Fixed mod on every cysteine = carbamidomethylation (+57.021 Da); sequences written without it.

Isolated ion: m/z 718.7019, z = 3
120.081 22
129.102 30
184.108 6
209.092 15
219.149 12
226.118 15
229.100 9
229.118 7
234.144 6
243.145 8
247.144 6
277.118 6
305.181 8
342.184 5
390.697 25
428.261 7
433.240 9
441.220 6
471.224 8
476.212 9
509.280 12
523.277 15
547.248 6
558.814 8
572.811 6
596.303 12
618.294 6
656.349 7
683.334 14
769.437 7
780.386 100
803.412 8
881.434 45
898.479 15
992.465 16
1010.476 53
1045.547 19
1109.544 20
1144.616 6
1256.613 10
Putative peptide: NKGKPMLEFVETPSYQASK
Match confidence: very strong, 99%
Elemental formula: C96H152N24O30S
Precursor error: +0.5 ppm
Cleavages seen: 14 of 18
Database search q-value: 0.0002
Source protein: Nebulette (NEBL, O76041)
Neutral mass: 2153.084 Da
Order not fixed by the main ion series: N1-K2, G3-K4, P5-M6, S18-K19
Assignments: 120.081 = imm(F), 129.102 = y1-H2O, 219.149 = int(FV-CO), 226.118 = b2-NH3, 229.100 = int(PM), 229.118 = int(VE), 234.144 = y2, 243.145 = b2, 247.144 = int(FV), 277.118 = int(EF), 305.181 = y3, 342.184 = int(PML), 390.697 = y7 2+, 428.261 = b4, 433.240 = y4, 441.220 = y8 2+, 471.224 = int(PMLE), 476.212 = int(PSYQ), 523.277 = b9 2+, 547.248 = int(PSYQA), 572.811 = b10 2+, 596.303 = y5, 618.294 = int(PMLEF), 656.349 = b6, 683.334 = y6, 769.437 = b7, 780.386 = y7, 881.434 = y8, 898.479 = b8, 992.465 = y9-H2O, 1010.476 = y9, 1045.547 = b9, 1109.544 = y10, 1144.616 = b10, 1256.613 = y11

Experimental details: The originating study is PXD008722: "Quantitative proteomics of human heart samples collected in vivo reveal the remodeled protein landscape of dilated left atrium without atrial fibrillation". Origin (species): Homo sapiens. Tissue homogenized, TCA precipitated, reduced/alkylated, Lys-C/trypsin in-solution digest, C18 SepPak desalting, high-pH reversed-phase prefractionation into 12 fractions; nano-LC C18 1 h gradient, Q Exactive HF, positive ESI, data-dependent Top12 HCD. Sample details: material: right atrium biopsy; clinical group: mitral valve regurgitation; fraction: 9. Digestion enzyme: trypsin. Peptides were fragmented with HCD.